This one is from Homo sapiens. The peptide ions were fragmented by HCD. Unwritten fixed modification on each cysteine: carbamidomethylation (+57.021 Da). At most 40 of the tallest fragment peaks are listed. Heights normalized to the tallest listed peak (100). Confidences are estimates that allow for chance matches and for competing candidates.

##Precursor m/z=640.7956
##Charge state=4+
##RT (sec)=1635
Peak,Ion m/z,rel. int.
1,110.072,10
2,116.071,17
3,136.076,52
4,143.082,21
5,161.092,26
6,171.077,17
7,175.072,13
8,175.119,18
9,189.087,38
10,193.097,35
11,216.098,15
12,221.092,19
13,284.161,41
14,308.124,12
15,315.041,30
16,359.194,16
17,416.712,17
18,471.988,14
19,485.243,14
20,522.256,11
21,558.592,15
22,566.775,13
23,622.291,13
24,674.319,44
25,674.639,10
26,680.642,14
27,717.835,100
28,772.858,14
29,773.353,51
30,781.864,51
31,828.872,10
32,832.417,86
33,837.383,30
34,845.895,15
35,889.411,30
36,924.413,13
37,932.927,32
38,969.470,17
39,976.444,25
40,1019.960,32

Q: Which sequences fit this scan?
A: STLGYSSSSQQSSQYHPSHQAHR
Posterior probability: 99%
Alternatives: none found

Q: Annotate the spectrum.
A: 717.835 -> y12²⁺ | 832.417 -> y7 | 136.076 -> Y immonium | 781.864 -> y13²⁺ | 773.353 -> y13-NH3²⁺ | 674.319 -> y11²⁺ | 284.161 -> b3-H2O | 189.087 -> b2 | 193.097 -> internal-GY-CO | 932.927 -> y16²⁺ | 1019.960 -> y18²⁺ | 889.411 -> y15²⁺ | 837.383 -> y14-NH3²⁺ | 161.092 -> a2 | 976.444 -> y17²⁺ | 221.092 -> internal-GY | 175.119 -> y1 | 171.077 -> b2-H2O | 416.712 -> y7²⁺ | 969.470 -> y8 | 359.194 -> b4 | 845.895 -> y14²⁺ | 216.098 -> internal-SQ | 772.858 -> y13-H2O²⁺ | 485.243 -> y8²⁺ | 175.072 -> internal-SS | 622.291 -> y16³⁺ | 566.775 -> y9²⁺ | 924.413 -> y16-NH3²⁺ | 308.124 -> internal-GYS | 522.256 -> b5 | 110.072 -> H immonium

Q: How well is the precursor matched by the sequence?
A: m/z calculated: 640.7944. Resulting error: +1.8 ppm.

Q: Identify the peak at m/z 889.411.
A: For m/z 889.411, the assignment is y15²⁺: the last 15 residues (SQQSSQYHPSHQAHR), charge 2+.

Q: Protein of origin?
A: Cyclin-dependent kinase 19 (CDK19, Q9BWU1), residues 479 to 501.

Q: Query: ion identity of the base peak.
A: Assignment for m/z 717.835: y12²⁺, i.e. the last 12 residues (SSQYHPSHQAHR), charge 2+.